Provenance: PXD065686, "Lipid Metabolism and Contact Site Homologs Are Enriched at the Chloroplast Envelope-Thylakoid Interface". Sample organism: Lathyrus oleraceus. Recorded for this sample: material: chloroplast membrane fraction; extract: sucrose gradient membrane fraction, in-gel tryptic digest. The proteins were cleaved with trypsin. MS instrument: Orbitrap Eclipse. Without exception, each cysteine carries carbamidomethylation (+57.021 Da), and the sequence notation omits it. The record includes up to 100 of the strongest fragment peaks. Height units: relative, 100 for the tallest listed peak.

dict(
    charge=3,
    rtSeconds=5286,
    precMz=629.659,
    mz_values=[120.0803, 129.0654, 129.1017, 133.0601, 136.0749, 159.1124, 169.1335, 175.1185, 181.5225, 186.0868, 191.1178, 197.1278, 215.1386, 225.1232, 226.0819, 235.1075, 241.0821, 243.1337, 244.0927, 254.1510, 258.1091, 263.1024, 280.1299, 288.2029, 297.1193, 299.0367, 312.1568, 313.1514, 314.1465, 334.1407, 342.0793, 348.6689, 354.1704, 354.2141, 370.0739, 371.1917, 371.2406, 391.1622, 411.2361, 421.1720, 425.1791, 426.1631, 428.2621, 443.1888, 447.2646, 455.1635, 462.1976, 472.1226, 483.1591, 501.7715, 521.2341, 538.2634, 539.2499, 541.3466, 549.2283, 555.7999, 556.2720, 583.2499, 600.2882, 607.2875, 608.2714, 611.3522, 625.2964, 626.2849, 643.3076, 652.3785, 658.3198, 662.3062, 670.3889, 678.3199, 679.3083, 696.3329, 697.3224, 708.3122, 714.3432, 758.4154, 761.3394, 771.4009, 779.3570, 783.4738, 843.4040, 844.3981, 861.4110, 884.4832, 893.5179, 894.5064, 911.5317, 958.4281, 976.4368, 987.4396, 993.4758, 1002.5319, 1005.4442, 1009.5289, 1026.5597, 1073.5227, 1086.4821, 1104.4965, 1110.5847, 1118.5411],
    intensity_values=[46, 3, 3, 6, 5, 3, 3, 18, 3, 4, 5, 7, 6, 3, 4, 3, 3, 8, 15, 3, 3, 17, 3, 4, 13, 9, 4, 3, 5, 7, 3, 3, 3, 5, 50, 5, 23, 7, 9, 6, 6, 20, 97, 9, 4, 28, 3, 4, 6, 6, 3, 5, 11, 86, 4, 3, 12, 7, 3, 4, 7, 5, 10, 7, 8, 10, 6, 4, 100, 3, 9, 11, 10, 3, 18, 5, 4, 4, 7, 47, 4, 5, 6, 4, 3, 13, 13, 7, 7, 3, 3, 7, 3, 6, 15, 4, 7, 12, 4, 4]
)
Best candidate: QGQELSAFDQLELGPVR
Confidence: 0.99
Other possibilities: n/a
Formula: C82H131N23O28
Intensity explained: 74%
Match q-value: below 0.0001
From protein: Mitochondrial adenine nucleotide transporter BTL3 (KIW84_054018, A0A9D4WUH5)
Position in protein: 323-339
Measured neutral mass: 1885.955 Da
Fragment assignments: immonium F = 120.0803 | int PV-28 = 169.1335 | y1 = 175.1185 | b2 = 186.0868 | int PV = 197.1278 | int EL-28 = 215.1386 | int EL-18 = 225.1232 | int FD-28 = 235.1075 | int EL = 243.1337 | int DQ = 244.0927 | int GPV = 254.1510 | int QE = 258.1091 | int FD = 263.1024 | b3-17 = 297.1193 | b3 = 314.1465 | int AFD = 334.1407 | y3-17 = 354.2141 | int QEL = 371.1917 | y3 = 371.2406 | int FDQ = 391.1622 | y4-17 = 411.2361 | int SAFD = 421.1720 | b4-18 = 425.1791 | b4-17 = 426.1631 | y4 = 428.2621 | b4 = 443.1888 | y8-18^2 = 447.2646 | int AFDQ = 462.1976 | b5-18 = 538.2634 | b5-17 = 539.2499 | y5 = 541.3466 | b5 = 556.2720 | b6-18 = 625.2964 | b6-17 = 626.2849 | b6 = 643.3076 | y6-18 = 652.3785 | y6 = 670.3889 | b7-18 = 696.3329 | b7-17 = 697.3224 | b7 = 714.3432 | y7 = 783.4738 | b8-18 = 843.4040 | b8 = 861.4110 | y8-18 = 893.5179 | y8-17 = 894.5064 | y8 = 911.5317 | b9-18 = 958.4281 | b9 = 976.4368 | y9-17 = 1009.5289 | y9 = 1026.5597 | b10-18 = 1086.4821 | b10 = 1104.4965